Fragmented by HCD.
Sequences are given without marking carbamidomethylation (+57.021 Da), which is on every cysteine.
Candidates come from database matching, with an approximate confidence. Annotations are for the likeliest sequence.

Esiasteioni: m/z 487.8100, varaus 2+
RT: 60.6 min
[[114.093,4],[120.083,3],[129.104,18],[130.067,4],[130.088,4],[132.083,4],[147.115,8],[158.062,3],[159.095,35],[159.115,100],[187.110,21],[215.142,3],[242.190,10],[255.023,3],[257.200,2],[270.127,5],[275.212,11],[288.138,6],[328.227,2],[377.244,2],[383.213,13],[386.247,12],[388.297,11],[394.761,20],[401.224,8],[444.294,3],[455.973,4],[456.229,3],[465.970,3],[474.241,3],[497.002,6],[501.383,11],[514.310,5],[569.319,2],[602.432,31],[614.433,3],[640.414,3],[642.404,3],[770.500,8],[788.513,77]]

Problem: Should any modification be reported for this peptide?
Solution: No, nothing to report.

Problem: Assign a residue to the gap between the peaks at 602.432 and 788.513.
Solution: gap=186.081; residue=tryptophan (W); residue mass=186.079

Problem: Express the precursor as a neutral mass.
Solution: Subtract 1.00728 from the m/z and multiply the result by 2: 973.605 Da.

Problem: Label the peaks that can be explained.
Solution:
129.104,y1-18
130.088,y1-17
147.115,y1
159.095,imm W
159.115,a2
187.110,b2
215.142,TI internal
242.190,LK internal
257.200,y2-18
270.127,WT-18 internal
275.212,y2
288.138,WT internal
328.227,TIL internal
383.213,WTI-18 internal
386.247,y6-17^2
388.297,y3
394.761,y6^2
401.224,WTI internal
444.294,y7^2
456.229,b4-18
474.241,b4
501.383,y4
514.310,WTIL internal
569.319,b5-18
602.432,y5
770.500,y6-18
788.513,y6

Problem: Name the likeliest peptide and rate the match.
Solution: SVWTILKK
Confidence: 99%

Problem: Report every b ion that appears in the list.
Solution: b2 and b4.